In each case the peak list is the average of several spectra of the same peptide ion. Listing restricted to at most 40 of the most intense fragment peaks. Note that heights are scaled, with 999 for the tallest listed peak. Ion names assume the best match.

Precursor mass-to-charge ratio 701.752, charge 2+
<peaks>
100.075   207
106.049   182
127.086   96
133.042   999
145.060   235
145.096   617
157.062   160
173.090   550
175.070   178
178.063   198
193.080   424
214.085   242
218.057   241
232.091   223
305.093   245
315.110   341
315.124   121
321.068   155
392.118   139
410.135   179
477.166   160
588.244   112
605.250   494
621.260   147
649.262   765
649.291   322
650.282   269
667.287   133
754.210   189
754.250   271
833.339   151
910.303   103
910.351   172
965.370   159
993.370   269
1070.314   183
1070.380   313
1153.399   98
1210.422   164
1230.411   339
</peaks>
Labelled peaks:
* 133.04 = immonium C(cam)
* 145.10 = a(2)
* 173.09 = b(2)
* 193.08 = y(2)
* 315.11 = b(3)-H2O
* 1230.41 = y(10)
* 1070.38 = y(9)
* 754.25 = y(7)
* 993.37 = b(8)
* 305.09 = C[+57.0215]GS internal
* 218.06 = C[+57.0215]G internal
* 145.06 = GS internal
* 232.09 = y(3)-H2O
* 106.05 = y(1)
* 410.14 = y(4)
* 175.07 = y(2)-H2O
* 910.35 = y(8)
* 1210.42 = b(10)
* 477.17 = C[+57.0215]C[+57.0215]R internal
* 965.37 = a(8)
* 321.07 = C[+57.0215]C[+57.0215] internal
* 833.34 = b(7)
* 392.12 = y(4)-H2O
* 1153.40 = b(9)
Peptide matches:
  ATC[+57.0215]C[+57.0215]RPSC[+57.0215]C[+57.0215]GSS | 99%
Molecular formula: C49H83N19O21S4; Monoisotopic mass: 1401.4894 Da; Backbone bonds with an ion: 9 of 11; Taxon: Homo sapiens

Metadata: The sample comes from Homo sapiens. Ion dissociation was performed by HCD.